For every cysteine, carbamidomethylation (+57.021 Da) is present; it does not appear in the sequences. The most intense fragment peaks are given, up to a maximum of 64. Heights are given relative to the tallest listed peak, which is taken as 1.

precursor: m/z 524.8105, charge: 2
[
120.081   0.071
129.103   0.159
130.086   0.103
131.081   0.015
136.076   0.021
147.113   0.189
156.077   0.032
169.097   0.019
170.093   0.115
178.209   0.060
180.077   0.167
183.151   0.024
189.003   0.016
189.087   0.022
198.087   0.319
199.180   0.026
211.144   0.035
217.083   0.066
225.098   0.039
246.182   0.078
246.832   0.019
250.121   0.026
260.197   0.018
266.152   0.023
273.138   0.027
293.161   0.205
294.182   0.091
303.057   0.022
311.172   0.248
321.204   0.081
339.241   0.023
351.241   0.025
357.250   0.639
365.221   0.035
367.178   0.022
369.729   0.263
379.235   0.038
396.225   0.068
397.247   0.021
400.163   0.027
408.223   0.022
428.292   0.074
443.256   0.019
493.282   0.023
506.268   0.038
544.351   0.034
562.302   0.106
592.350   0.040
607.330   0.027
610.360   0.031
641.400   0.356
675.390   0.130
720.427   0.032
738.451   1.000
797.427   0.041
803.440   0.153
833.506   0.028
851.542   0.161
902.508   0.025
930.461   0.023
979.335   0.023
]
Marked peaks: y1+ 147.113, y2+ 246.182, y5+ 544.351, y6+ 641.400, y6++ 321.204, y7+ 738.451, y7++ 369.729, y8+ 851.542, b2+ 198.087, b3+ 311.172, b4+ 408.223, b6+ 562.302, b7+ 675.390, b8+ 803.440, b9+ 902.508, y1-H2O+ 129.103, y1-NH3+ 130.086, b2-H2O+ 180.077, b3-H2O+ 293.161, a2+ 170.093, internal-LP-CO 183.151, internal-LP 211.144, internal-LPPG 365.221, internal-PGLQ 396.225, internal-PPGLQ 493.282, internal-PPGLQV 592.350
Candidate: QS(-h2o)LPPGLQVK (90%)
Modifications: dehydration on S2 | Mass error: -1.2 ppm | Explained intensity: 70% | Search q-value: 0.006 | Precursor neutral mass: 1047.606 Da | Order not fixed by the main ion series: Q1-S2

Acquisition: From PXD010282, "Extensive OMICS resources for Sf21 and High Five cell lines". The study's record names Spodoptera frugiperda and Trichoplusia ni. Protease for the digest: trypsin. Where isotope peaks gave a fragment's charge, it was converted to its singly charged m/z.